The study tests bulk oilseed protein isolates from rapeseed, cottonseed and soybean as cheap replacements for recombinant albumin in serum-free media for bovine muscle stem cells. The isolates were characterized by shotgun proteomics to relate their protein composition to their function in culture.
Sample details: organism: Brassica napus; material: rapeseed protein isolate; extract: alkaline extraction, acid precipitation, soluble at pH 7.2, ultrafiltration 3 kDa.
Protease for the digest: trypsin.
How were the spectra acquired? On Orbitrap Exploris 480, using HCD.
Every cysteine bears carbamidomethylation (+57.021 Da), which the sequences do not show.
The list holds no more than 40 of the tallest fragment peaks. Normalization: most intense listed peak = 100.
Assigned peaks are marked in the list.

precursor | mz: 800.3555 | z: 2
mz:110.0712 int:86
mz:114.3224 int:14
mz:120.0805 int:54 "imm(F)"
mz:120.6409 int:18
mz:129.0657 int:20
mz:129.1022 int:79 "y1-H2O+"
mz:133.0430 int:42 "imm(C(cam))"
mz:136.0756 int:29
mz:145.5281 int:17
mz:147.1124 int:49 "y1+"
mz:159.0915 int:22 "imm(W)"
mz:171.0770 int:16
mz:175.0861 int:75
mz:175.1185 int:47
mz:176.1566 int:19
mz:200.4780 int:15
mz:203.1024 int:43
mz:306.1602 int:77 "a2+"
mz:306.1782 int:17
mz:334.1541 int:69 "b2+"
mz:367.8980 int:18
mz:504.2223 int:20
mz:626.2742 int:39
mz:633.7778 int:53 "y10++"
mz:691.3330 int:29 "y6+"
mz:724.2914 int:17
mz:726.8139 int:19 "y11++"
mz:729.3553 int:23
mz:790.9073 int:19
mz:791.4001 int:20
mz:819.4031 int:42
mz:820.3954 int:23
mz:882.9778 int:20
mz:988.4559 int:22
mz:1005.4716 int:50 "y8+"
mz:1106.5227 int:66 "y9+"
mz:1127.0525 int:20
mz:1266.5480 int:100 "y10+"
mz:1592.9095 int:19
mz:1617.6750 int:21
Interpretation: FWCTWQTDRGDK
Estimated probability: 99%
Other candidates: none
Modified residues: only the fixed ones; Formula: C71H98N20O21S; Calculated mass: 1598.6936 Da; Precursor mass error: +1.8 ppm; Matched intensity: 49%; Cleavages seen: 6 of 11; Observed mass: 1598.696 Da